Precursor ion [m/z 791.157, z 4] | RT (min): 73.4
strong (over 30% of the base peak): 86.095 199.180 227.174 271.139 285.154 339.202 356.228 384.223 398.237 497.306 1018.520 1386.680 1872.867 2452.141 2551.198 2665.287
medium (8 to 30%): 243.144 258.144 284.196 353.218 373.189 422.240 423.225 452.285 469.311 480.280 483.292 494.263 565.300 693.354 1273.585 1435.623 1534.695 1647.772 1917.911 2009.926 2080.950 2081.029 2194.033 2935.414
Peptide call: LLGNVLVC[Carbamidomethyl]VLAHHFGHDFNPQ[Deamidated]VQAAFQ[Deamidated]K
Posterior probability: 85%
Modified residues: carbamidomethylation on C8, deamidation on Q21 and deamidation on Q27; Formula: C145H217N39O39S; Calculated monoisotopic mass: 3160.5917 Da; Observed mass: 3160.599 Da; Residues the ladder does not order: L6-V9, H13-N19, P20-V22, F26-K28
Identified fragments: 86.095 [imm(L/I)], 199.180 [a2], 227.174 [b2], 258.144 [y2-18], 271.139 [int GNV], 284.196 [b3], 285.154 [int LGN], 373.189 [int LVC[Carbamidomethyl]], 384.223 [int LGNV], 398.237 [b4], 423.225 [y3], 469.311 [a5], 480.280 [b5-17], 494.263 [y4], 497.306 [b5], 565.300 [y5], 693.354 [y6], 1018.520 [y9], 1872.867 [y16], 2009.926 [y17], 2080.950 [y18], 2194.033 [y19], 2665.287 [y23], 2935.414 [y26]

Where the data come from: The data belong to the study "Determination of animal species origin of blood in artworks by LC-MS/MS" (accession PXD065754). The sample: extract: tryptic peptide digest. Cleavage enzyme: trypsin. The spectra were recorded on timsTOF HT.